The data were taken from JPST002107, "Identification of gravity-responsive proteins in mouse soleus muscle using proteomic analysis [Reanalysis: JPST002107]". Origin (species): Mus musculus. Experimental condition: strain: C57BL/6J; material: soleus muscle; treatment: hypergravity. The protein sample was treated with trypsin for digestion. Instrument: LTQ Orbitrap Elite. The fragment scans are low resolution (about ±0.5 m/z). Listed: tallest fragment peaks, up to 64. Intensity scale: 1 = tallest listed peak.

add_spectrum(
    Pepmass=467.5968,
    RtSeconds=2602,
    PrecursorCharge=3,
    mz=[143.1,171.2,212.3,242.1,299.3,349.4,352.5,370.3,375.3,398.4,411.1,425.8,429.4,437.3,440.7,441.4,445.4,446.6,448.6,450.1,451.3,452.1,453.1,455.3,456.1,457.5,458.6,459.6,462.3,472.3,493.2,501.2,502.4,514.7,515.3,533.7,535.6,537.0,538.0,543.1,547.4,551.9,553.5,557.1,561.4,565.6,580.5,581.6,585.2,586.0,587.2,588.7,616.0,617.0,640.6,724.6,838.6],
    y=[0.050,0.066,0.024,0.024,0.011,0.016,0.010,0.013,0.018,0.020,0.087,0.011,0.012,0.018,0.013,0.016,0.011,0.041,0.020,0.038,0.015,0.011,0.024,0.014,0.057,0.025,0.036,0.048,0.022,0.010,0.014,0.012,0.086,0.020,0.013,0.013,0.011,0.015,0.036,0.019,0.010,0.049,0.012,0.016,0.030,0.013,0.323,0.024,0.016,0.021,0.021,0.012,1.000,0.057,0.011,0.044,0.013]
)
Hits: {"GLAGVENVSELK[+57.0215]K": 0.45, "GLAGVE[+57.0215]NVSELKK": 0.20, "GLAGVENVSE[+57.0215]LKK": 0.05}
The doubt is over which residue is modified.
Fragment matches for the first candidate:
502.4  y8^2
551.9  y9^2
580.5  y10^2
616.0  y11^2
411.1  y11^3
171.2  b2
242.1  b3
398.4  b5
143.1  a2